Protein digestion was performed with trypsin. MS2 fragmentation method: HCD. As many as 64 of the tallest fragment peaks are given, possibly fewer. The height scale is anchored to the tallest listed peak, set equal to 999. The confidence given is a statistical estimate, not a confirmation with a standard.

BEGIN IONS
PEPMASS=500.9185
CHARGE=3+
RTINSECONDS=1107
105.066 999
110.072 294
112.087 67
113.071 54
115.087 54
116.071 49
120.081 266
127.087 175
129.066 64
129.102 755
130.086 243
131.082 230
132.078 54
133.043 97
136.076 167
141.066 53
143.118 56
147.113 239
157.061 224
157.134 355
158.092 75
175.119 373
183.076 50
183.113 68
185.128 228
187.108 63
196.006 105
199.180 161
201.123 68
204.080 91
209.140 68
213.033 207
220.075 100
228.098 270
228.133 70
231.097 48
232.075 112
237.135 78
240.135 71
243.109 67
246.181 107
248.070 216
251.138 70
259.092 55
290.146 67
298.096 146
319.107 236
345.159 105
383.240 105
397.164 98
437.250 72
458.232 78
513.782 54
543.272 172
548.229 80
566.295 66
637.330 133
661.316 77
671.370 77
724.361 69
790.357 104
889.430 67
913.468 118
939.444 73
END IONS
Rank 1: none found
Measured neutral mass: 1499.734 Da